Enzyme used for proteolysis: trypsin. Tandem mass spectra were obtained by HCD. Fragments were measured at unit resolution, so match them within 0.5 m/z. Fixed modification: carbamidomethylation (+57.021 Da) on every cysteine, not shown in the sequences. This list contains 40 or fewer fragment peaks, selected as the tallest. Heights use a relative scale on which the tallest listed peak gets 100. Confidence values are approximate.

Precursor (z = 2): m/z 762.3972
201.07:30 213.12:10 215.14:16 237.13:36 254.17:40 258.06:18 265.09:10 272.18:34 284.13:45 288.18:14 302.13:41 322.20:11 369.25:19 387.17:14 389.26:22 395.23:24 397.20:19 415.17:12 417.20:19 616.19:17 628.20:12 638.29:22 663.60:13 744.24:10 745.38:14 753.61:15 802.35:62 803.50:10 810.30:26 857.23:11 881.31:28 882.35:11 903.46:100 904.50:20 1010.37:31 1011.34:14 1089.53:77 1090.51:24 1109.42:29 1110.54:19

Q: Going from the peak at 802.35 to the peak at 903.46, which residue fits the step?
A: The residue mass of threonine (T) is 101.05, which matches the gap of 101.11.

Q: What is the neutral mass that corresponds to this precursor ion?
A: It is 1522.780 Da, since (m/z − 1.00728) × 2 gives that value.

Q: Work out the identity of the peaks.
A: y2+ +LR = 288.18; y3+ +T = 389.26; y6+ +ENL = 745.38; y7+ +G = 802.35; y8+ +T = 903.46; y9+ +W = 1089.53; b3+ +AVT = 272.18; b3-H2O+ = 254.17; b4-H2O+ = 417.20; parent-H2O++ = 753.61; y7+ 13C = 803.50; y8+ 13C = 904.50; y9+ 13C = 1090.51

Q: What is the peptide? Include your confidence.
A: AVTYWTGENLTLR
P(correct): 0.99

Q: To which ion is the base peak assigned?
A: The annotation at m/z 903.46 is y8+, which stands for the last 8 residues (TGENLTLR), charge 1+.

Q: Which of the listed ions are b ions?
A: b3.

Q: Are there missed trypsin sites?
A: None.